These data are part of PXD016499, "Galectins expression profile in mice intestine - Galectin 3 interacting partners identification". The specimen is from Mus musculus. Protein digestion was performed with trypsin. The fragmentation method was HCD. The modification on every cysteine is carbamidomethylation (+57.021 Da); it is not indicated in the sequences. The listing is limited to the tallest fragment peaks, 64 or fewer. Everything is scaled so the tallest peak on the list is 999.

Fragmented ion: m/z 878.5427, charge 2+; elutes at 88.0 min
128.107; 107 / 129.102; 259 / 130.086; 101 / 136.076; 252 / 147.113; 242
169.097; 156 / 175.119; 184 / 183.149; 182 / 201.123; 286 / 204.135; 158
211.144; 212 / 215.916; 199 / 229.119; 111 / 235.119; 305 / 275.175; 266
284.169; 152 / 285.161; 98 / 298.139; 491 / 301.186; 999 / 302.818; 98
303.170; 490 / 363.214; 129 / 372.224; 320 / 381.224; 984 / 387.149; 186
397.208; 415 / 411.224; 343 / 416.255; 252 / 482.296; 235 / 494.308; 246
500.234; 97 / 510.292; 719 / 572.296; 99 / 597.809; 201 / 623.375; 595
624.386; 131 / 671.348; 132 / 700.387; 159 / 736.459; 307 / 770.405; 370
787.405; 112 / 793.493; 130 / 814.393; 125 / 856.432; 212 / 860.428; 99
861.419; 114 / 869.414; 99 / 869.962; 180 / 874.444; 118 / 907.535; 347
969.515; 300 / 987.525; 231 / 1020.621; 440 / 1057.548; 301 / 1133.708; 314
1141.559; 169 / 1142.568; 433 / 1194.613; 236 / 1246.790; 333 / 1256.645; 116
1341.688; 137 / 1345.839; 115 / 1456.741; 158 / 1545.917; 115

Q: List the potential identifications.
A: IPAEVLILNSIVLPHK [99%]

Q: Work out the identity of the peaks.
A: 147.113: y1 | 284.169: y2 | 381.224: y3 | 494.308: y4 | 793.493: y7 | 907.535: y8 | 1020.621: y9 | 1133.708: y10 | 1246.790: y11 | 211.144: b2 | 411.224: b4 | 510.292: b5 | 623.375: b6 | 736.459: b7 | 129.102: y1-H2O | 130.086: y1-NH3 | 363.214: y3-H2O | 183.149: a2 | 482.296: a5 | 298.139: internal PAE | 397.208: internal PAEV

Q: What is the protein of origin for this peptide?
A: Mannose-1-phosphate guanylyltransferase regulatory subunit alpha (Gmppa, Q922H4), residues 393 to 408.

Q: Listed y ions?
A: y1, y2, y3, y4, y7, y8, y9, y10 and y11.

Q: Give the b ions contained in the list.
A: b2, b4, b5, b6 and b7.